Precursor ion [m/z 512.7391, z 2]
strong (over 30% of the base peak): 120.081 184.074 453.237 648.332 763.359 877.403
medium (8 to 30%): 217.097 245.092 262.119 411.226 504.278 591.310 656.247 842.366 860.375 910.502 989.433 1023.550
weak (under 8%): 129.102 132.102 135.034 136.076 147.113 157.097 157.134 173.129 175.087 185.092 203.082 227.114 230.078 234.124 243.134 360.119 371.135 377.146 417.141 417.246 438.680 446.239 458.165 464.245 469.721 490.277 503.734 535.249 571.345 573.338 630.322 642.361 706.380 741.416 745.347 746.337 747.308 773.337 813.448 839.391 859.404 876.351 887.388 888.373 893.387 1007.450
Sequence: FNDGSSREL (near certain)
Mods: none; Monoisotopic mass: 1023.4621 Da; Mass error: +1.5 ppm; Share of listed intensity explained: 58%; Backbone bonds with an ion: 7 of 8; Organism: Homo sapiens
Assignments: 763.359 [y7], 120.081 [F immonium], 648.332 [y6], 877.403 [y8], 591.310 [y5], 860.375 [y8-17], 504.278 [y4], 262.119 [b2], 245.092 [b2-17], 377.146 [b3], 745.347 [y7-18], 234.124 [a2], 360.119 [b3-17], 746.337 [y7-17], 243.134 [y2-18], 747.308 [b7-17], 417.246 [y3], 230.078 [int ND], 417.141 [b4-17], 630.322 [y6-18], 876.351 [b8-17], 438.680 [b8-17^2+], 503.734 [precursor-18^2+], 132.102 [y1]

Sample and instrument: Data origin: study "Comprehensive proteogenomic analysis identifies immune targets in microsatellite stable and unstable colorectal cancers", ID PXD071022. This sample is of Homo sapiens origin. HLA class I immunopeptidomics of primary colorectal tumours was combined with matched RNA-seq. The aim was to find tumour-associated and aberrantly expressed tumour-specific antigens, and to test whether microsatellite-stable tumours are antigen poor compared with microsatellite-unstable ones. Each tumour gave one immunoprecipitation, injected twice. Sample details: material: primary tumor tissue (colon); clinical group: gastrointestinal stromal tumor; extract: HLA class I peptides (W6/32 immunoprecipitation). These peptides were analyzed without prior protease digestion. Mass spectrometer: Orbitrap Ascend.